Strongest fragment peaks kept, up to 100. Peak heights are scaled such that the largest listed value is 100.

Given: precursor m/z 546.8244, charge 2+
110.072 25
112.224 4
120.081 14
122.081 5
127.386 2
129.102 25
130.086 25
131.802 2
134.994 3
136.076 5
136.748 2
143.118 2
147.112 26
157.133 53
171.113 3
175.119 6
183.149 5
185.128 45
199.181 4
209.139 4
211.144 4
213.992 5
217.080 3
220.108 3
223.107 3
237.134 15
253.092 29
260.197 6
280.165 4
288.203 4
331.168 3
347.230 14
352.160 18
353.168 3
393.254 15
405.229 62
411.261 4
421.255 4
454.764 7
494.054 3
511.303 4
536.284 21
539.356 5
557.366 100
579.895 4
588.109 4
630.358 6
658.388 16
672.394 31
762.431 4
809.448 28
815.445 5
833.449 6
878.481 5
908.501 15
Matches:
1. ALVHDPLSLK, probability 99%
Elemental formula: C50H85N13O14
Precursor mass error: +0.3 ppm
Explained intensity: 79%
Cleavages seen: 8 of 9
Protein's organism: Homo sapiens
Observed mass: 1091.634 Da
Peaks accounted for:
m/z 147.11: y1 +K
m/z 260.20: y2 +L
m/z 347.23: y3 +S
m/z 557.37: y5 +PL
m/z 672.39: y6 +D
m/z 809.45: y7 +H
m/z 405.23: y7^2+
m/z 454.76: y8^2+ +V
m/z 511.30: y9^2+ +L
m/z 185.13: b2 +AL
m/z 421.26: b4 +VH
m/z 536.28: b5 +D
m/z 833.45: b8 +PLS
m/z 129.10: y1-H2O
m/z 130.09: y1-NH3
m/z 539.36: y5-H2O
m/z 815.45: b8-H2O
m/z 157.13: a2
m/z 183.15: int(PL-CO)
m/z 209.14: int(VH-CO)
m/z 211.14: int(PL)
m/z 237.13: int(VH)
m/z 253.09: int(HD)
m/z 352.16: int(VHD)
m/z 411.26: int(PLSL)
m/z 110.07: H immonium

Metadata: The sample material stems from Homo sapiens. The technique used to fragment the peptides was HCD.